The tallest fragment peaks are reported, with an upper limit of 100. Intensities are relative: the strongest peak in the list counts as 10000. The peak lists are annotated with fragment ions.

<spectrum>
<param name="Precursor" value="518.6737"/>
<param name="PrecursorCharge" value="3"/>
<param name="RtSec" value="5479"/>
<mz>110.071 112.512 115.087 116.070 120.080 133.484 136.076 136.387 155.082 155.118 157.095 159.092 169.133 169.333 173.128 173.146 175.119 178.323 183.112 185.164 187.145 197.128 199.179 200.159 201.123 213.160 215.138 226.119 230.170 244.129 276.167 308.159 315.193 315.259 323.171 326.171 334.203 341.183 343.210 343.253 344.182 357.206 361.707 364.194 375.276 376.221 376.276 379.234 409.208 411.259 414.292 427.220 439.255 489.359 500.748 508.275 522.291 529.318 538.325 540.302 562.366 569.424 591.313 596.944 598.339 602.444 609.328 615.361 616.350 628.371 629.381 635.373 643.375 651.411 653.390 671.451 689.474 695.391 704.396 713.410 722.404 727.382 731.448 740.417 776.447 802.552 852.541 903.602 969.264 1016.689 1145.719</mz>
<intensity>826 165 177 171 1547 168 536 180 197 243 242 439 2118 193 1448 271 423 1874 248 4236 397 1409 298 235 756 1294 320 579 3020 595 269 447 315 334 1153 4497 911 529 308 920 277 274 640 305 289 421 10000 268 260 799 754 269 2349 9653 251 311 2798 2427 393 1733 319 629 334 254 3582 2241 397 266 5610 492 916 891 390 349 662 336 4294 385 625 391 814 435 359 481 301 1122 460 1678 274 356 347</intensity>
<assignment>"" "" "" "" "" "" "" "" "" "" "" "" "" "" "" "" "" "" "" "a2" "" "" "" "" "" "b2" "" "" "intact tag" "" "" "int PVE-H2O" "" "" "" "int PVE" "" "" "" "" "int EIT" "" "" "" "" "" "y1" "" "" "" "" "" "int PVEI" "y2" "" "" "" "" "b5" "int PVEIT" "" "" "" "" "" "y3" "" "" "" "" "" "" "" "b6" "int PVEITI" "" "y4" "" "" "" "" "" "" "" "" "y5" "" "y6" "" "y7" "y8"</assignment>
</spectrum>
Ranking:
1. IVPVEITISLLK(tmt) (confidence 99%)
PTMs: a TMT 6/10/11-plex tag on K12 | Chemical formula: C71[13C]4H133N14[15N]O19 | Error: -0.9 ppm | Bond coverage: 9 of 11 | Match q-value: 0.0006 | Taxon: Homo sapiens

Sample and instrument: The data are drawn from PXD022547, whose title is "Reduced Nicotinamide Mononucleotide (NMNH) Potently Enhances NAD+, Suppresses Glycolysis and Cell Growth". The biological material was derived from Homo sapiens. Sample conditions: material: cultured cells. The proteins were cleaved with trypsin. The instrument was Orbitrap Fusion Lumos, and the fragmentation method was HCD.